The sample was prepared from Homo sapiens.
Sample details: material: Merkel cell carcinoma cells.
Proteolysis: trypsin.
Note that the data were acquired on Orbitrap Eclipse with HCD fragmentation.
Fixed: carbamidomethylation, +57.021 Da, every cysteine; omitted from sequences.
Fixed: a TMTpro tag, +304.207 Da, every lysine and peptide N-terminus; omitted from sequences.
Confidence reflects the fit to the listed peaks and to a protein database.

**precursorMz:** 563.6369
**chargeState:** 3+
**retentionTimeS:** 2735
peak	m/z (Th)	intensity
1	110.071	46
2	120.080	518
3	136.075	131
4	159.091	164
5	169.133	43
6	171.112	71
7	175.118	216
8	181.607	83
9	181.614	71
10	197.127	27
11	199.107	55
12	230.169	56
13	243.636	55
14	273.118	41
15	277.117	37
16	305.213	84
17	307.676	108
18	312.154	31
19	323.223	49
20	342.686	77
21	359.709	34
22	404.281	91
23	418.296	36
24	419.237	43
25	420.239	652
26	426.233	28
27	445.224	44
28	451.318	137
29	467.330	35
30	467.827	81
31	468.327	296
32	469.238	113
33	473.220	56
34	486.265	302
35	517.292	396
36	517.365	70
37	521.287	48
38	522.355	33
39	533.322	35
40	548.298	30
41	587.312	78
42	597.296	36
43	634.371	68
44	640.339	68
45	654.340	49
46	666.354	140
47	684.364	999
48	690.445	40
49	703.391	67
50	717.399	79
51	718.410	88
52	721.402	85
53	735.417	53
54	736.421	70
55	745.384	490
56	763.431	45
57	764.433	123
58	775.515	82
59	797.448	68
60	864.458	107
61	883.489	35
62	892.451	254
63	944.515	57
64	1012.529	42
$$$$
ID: DPPMFIPTPVDR, 0.99
Modifications: only the fixed ones
Chemical formula: C71[13C]7H122N16[15N]2O21S
Explained intensity: 64%
Bonds covered: 8 of 11
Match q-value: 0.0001
Protein match: Nuclear pore complex protein Nup205 (NUP205, Q92621)
Position in protein: 1604-1615
Species: Homo sapiens
Measured neutral mass: 1687.889 Da
Order not shown by the fragments: P3-M4, P9-D11
Fragment annotation: 120.080 [imm F], 169.133 [int. PV-CO], 171.112 [int. PT-CO], 175.118 [y(1)+], 197.127 [int. PV], 199.107 [int. PT], 243.636 [y(4)++], 273.118 [y(2)-NH3+], 305.213 [intact tag], 312.154 [int. PVD], 342.686 [y(6)++], 420.239 [b(1)+], 469.238 [y(4)-NH3+], 473.220 [int. PPMF], 486.265 [y(4)+], 517.292 [b(2)+], 587.312 [y(5)+], 666.354 [y(6)-H2O+], 684.364 [y(6)+], 745.384 [b(4)+], 797.448 [y(7)+], 864.458 [a(5)+], 892.451 [b(5)+], 944.515 [y(8)+]